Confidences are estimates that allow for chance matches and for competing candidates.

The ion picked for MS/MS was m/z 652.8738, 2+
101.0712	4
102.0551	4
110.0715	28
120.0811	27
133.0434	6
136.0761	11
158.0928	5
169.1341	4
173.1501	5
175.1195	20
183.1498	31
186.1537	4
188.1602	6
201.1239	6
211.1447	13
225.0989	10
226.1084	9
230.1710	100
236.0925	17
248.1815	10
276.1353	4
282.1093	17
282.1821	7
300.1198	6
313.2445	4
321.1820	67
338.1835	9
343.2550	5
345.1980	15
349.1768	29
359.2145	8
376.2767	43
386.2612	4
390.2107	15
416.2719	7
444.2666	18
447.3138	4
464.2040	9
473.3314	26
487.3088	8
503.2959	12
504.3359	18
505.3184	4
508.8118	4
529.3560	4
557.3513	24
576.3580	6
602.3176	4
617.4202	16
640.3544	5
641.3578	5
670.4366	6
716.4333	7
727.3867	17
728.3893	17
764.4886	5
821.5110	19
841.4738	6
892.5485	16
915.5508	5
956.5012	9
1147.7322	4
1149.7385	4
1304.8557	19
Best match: DSPIAGFLQK(tmt)
Conf.: 99%
Modified residues: a TMT 6/10/11-plex tag on K10
Monoisotopic mass: 1303.7339 Da
Mass error: -0.6 ppm
Bonds covered: 7 of 9
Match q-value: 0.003
Order not fixed by the main ion series: D1-P3
Fragment matches:
101.0712	4 <Q immonium>
102.0551	4 <n/a>
110.0715	28 <n/a>
120.0811	27 <F immonium>
133.0434	6 <n/a>
136.0761	11 <n/a>
158.0928	5 <n/a>
169.1341	4 <n/a>
173.1501	5 <n/a>
175.1195	20 <n/a>
183.1498	31 <n/a>
186.1537	4 <n/a>
188.1602	6 <n/a>
201.1239	6 <n/a>
211.1447	13 <n/a>
225.0989	10 <n/a>
226.1084	9 <n/a>
230.1710	100 <whole tag>
236.0925	17 <n/a>
248.1815	10 <n/a>
276.1353	4 <internal-AGF>
282.1093	17 <b3-H2O>
282.1821	7 <internal-PIA>
300.1198	6 <b3>
313.2445	4 <n/a>
321.1820	67 <n/a>
338.1835	9 <n/a>
343.2550	5 <n/a>
345.1980	15 <n/a>
349.1768	29 <n/a>
359.2145	8 <n/a>
376.2767	43 <y1>
386.2612	4 <n/a>
390.2107	15 <n/a>
416.2719	7 <n/a>
444.2666	18 <n/a>
447.3138	4 <n/a>
464.2040	9 <n/a>
473.3314	26 <n/a>
487.3088	8 <y2-NH3>
503.2959	12 <n/a>
504.3359	18 <y2>
505.3184	4 <n/a>
508.8118	4 <n/a>
529.3560	4 <n/a>
557.3513	24 <n/a>
576.3580	6 <n/a>
602.3176	4 <n/a>
617.4202	16 <y3>
640.3544	5 <n/a>
641.3578	5 <n/a>
670.4366	6 <n/a>
716.4333	7 <n/a>
727.3867	17 <n/a>
728.3893	17 <n/a>
764.4886	5 <y4>
821.5110	19 <y5>
841.4738	6 <n/a>
892.5485	16 <y6>
915.5508	5 <n/a>
956.5012	9 <n/a>
1147.7322	4 <n/a>
1149.7385	4 <n/a>
1304.8557	19 <n/a>

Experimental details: The origin of the sample is Homo sapiens. Sample details: strain: iPSC line with NKX2-1 GFP and SFTPC tdTomato reporters; material: iPSC-derived alveolar epithelial type 2 cells; genotype: doxycycline-inducible KRAS G12D in AAVS1; extract: whole proteome; tmt mix: doxycycline vs vehicle. Digestion was done with trypsin. MS used: Q Exactive HF-X. Charge deconvolution was applied to those fragments whose charge was readable.